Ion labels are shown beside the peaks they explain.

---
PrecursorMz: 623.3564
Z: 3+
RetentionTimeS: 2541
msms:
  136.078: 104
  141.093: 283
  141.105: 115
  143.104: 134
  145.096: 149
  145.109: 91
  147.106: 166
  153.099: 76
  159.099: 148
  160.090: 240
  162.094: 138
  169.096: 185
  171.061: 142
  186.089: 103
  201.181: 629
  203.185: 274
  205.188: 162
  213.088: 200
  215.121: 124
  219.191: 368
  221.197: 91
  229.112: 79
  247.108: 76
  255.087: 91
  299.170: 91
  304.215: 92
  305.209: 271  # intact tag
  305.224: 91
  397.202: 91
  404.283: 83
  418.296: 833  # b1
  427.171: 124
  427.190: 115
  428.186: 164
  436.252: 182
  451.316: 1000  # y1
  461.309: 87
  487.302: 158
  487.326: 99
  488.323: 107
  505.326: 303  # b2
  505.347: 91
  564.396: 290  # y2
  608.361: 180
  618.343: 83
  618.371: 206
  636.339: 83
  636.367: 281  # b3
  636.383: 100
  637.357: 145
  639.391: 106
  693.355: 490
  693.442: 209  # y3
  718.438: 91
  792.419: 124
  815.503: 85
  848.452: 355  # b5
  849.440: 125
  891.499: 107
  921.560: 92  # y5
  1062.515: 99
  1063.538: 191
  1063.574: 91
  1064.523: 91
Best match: (+304.21)-ISMPDVDLELK(+304.21) (confidence 0.99)
PTMs: an iTRAQ 8-plex tag on the N-terminus and an iTRAQ 8-plex tag on K11; Elemental formula: C69[13C]14H142N18[15N]2O25S; Calculated mass: 1867.0586 Da; Explained intensity: 31%; Species: Mus musculus

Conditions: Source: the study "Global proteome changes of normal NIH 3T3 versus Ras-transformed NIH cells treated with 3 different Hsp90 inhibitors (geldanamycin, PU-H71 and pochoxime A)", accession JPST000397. Sampled organism(s): Mus musculus. The sample: material: cultured fibroblast cells; time: 24 h treatment; medium: DMEM with 10% fetal bovine serum; mixed in run: normal NIH-3T3 and Ras-transformed NIH-3T3 cells treated with vehicle (DMSO), geldanamycin, PU-H71 or pochoxime A. Peptides were generated by digestion with trypsin. Instrument for these spectra: TripleTOF 5600.